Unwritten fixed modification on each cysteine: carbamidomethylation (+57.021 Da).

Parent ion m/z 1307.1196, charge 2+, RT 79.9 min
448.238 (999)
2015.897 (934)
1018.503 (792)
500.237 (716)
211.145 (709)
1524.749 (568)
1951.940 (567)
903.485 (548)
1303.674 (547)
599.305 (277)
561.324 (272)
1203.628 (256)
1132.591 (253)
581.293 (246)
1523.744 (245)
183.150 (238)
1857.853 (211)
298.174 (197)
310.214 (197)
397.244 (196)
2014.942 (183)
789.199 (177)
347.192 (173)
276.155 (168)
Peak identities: 276.16 -> y2+, 347.19 -> y3+, 448.24 -> y4+, 561.32 -> y5+, 903.49 -> y9+, 1018.50 -> y10+, 1303.67 -> y13+, 1523.74 -> y15+, 2014.94 -> y20+, 500.24 -> b5+, 599.31 -> b6+, 581.29 -> b6-H2O+, 183.15 -> int PL-CO, 211.15 -> int PL, 298.17 -> int SPL, 310.21 -> int PLV, 397.24 -> int SPLV
Candidate peptides:
1. SDSPLVGTGM(ox)EGYTAIDAGDVITAEK	45%
2. SDSPLVGTGM(ox)EGYTAIDAGDVLTAEK	45%
These differ only by I and L, which have the same mass.
Measured neutral mass: 2612.225 Da

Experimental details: Species sampled: Microbacterium sp. Sample details: strain: HG3. Peptides were generated by digestion with trypsin. Note that the instrument was Q Exactive HF.